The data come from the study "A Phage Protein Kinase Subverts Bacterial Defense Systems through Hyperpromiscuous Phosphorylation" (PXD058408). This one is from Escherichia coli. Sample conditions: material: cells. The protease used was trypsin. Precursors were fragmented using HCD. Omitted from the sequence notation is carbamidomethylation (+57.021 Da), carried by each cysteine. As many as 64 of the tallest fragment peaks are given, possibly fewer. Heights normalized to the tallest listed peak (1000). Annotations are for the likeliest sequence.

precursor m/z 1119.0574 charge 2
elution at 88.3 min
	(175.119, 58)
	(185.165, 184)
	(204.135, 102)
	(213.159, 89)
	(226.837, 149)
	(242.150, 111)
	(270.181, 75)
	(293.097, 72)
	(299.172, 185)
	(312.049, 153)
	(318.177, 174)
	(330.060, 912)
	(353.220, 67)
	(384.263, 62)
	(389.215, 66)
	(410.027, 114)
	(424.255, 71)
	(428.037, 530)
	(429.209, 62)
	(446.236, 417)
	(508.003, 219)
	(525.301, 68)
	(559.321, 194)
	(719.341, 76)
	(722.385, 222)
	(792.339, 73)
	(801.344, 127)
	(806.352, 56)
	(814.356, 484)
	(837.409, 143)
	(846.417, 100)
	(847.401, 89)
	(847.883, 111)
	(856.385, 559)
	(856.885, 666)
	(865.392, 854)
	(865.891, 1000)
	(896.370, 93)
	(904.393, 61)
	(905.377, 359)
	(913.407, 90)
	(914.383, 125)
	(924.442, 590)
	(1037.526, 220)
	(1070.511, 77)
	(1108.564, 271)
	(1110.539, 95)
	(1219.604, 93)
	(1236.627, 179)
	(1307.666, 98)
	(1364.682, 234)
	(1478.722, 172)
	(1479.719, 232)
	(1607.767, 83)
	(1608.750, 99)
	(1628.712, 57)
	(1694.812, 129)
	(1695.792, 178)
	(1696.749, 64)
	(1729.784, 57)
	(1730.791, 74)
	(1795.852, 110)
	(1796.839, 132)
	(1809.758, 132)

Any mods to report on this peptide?
No.

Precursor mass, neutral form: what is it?
First m/z − 1.00728, then × 2: 2236.100 Da.

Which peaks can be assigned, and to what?
| m/z | ion |
|---|---|
| 204.14 | y(2) +GK |
| 318.18 | y(3) +N |
| 389.22 | y(4) +A |
| 446.24 | y(5) +G |
| 559.32 | y(6) +L |
| 722.39 | y(7) +Y |
| 837.41 | y(8) +D |
| 924.44 | y(9) +S |
| 1037.53 | y(10) +I |
| 1108.56 | y(11) +A |
| 1236.63 | y(12) +Q |
| 1307.67 | y(13) +A |
| 1364.68 | y(14) +G |
| 1478.72 | y(15) +N |
| 1607.77 | y(16) +E |
| 1694.81 | y(17) +S |
| 1795.85 | y(18) +T |
| 213.16 | b(2) +VI |
| 270.18 | b(3) +G |
| 429.21 | y(5)-NH3 |
| 1219.60 | y(12)-NH3 |
| 353.22 | b(4)-H2O |
| 424.26 | b(5)-H2O |
| 525.30 | b(6)-H2O |
| 185.17 | a(2) |
| 1110.54 | parent-NH3++ |
| 242.15 | internal-LGA |
| 1479.72 | y(15) M+1 |

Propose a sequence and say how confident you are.
VIGTATSENGAQAISDYLGANGK, 99%

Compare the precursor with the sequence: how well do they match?
Error in ppm: +1.4 (calculated m/z 1119.0559).